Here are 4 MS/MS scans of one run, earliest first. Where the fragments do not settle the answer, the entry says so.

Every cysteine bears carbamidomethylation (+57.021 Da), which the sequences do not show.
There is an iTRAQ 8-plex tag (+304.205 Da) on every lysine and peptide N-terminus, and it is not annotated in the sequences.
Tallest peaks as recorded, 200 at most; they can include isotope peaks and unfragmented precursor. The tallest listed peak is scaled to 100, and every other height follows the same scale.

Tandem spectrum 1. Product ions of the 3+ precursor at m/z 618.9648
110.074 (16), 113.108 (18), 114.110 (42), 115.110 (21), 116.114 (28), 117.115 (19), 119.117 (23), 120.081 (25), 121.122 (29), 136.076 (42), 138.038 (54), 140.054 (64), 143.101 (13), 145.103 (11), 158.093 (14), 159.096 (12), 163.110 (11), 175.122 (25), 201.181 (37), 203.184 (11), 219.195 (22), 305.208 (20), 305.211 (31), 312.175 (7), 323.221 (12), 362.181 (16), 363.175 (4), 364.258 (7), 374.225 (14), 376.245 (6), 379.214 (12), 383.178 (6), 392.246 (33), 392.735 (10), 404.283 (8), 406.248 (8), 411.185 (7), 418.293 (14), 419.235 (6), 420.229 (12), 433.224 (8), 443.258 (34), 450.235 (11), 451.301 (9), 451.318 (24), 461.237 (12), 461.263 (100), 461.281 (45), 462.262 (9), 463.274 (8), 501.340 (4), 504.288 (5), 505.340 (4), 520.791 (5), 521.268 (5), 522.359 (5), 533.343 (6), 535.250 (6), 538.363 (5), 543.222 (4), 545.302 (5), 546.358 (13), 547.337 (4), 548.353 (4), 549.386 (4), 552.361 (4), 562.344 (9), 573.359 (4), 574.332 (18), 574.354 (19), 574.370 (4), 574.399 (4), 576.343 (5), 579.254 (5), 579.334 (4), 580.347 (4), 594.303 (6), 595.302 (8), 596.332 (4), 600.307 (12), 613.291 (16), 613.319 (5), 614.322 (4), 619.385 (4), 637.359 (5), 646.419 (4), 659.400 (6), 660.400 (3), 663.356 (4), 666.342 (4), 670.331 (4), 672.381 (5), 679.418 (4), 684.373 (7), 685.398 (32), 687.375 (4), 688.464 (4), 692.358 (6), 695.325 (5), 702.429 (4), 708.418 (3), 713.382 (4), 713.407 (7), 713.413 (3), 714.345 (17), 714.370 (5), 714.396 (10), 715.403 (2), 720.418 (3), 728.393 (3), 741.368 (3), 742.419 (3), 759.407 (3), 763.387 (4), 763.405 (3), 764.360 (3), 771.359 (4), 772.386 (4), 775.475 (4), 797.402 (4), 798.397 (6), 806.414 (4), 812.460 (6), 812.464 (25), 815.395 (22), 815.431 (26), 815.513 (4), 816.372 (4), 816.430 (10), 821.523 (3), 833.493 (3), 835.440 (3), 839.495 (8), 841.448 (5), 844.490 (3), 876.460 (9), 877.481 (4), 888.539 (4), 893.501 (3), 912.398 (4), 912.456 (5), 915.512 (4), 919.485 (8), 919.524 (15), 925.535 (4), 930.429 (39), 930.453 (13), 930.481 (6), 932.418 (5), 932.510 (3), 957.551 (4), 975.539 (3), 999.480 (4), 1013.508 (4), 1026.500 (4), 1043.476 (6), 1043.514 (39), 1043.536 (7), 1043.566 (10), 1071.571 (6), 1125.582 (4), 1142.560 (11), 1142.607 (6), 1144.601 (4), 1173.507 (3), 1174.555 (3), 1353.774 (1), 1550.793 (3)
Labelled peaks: none
Putative peptide: not identified

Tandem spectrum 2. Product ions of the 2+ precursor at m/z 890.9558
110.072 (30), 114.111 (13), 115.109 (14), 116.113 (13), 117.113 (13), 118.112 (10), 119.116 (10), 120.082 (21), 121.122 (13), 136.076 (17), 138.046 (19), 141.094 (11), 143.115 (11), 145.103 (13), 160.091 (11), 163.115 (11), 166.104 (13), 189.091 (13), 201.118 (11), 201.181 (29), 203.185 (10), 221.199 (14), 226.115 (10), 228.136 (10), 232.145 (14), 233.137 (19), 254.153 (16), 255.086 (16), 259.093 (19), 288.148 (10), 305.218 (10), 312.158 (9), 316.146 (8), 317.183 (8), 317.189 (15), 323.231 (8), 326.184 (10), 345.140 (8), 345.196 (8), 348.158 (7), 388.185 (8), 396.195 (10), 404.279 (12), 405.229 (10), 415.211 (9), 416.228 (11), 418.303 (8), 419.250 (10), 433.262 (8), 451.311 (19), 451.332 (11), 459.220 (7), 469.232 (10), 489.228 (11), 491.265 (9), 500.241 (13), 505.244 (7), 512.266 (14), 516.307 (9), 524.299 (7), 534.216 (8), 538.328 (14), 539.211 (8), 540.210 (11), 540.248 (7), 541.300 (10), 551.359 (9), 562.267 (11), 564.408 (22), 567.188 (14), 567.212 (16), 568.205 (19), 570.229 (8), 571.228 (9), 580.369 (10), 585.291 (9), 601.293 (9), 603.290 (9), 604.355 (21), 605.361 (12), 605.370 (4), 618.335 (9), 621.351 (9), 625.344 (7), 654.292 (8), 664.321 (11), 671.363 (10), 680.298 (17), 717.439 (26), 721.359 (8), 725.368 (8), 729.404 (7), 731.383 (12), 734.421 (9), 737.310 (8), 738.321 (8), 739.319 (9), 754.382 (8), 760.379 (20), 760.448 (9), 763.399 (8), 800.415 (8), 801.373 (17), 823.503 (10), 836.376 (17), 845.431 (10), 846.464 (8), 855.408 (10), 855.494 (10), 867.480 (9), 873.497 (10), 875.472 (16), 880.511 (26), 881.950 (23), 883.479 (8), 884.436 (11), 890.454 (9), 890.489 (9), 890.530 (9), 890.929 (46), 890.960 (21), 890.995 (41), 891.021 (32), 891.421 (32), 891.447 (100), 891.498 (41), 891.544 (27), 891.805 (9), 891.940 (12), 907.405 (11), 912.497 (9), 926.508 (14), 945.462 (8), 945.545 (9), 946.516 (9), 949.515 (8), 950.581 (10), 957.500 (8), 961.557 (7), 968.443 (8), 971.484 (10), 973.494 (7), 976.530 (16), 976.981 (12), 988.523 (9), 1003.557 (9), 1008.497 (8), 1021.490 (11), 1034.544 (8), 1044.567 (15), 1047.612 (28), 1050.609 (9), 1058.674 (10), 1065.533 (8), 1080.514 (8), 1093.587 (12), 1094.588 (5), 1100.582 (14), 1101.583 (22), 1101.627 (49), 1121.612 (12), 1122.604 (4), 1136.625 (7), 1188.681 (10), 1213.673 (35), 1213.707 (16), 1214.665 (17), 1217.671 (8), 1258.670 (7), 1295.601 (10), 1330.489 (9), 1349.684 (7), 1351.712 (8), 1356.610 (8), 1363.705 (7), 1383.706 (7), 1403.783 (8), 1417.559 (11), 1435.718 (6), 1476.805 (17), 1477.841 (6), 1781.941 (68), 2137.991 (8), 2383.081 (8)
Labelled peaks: none
Putative peptide: no reliable match

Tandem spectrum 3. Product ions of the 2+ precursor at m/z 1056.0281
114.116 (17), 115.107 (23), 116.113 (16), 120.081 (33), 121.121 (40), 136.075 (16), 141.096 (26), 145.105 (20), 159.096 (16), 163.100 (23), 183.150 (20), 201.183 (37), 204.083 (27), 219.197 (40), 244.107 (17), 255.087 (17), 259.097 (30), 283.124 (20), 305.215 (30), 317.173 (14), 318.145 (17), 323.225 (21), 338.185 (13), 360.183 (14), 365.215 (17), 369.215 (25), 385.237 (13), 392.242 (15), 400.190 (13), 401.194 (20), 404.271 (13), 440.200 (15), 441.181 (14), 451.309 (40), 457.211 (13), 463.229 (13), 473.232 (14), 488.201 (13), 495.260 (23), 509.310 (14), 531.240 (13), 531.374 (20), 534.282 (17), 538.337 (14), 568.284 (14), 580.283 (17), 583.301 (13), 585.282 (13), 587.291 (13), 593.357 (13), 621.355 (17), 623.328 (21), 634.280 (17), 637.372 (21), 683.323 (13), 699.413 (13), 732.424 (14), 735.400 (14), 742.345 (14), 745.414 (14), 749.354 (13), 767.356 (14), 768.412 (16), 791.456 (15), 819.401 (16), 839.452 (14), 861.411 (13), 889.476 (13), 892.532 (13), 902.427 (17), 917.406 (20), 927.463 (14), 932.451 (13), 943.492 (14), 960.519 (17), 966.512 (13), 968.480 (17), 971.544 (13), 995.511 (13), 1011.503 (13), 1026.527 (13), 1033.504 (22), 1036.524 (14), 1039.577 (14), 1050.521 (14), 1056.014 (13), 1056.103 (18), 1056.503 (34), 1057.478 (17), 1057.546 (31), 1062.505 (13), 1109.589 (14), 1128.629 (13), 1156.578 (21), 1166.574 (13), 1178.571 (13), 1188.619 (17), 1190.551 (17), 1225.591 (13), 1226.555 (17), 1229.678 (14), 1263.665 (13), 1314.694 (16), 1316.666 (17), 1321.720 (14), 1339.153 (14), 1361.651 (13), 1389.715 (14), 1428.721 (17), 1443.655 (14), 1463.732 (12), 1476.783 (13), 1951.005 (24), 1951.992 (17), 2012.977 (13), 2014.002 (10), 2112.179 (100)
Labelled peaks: none
Putative peptide: unidentified

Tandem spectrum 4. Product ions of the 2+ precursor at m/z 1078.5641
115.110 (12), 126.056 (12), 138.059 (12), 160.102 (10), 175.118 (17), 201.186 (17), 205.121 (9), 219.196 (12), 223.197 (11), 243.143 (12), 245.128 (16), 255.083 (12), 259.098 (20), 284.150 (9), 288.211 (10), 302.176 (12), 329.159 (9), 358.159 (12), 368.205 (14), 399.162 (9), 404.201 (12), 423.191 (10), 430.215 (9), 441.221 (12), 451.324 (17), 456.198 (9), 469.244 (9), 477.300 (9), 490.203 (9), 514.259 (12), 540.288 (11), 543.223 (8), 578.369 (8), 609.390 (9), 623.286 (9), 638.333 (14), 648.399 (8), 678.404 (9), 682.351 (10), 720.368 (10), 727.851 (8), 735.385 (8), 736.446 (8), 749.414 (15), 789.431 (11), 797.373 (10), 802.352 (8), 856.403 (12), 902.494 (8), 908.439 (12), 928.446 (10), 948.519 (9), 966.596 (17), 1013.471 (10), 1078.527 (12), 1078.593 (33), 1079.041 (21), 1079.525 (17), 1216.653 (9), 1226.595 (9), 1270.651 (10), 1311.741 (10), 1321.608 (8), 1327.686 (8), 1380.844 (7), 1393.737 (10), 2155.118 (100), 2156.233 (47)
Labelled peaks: none
Putative peptide: not identified

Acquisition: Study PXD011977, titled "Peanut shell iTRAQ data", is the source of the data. Organism of origin: Arachis hypogaea. Protease: trypsin. MS/MS acquired on TripleTOF 5600.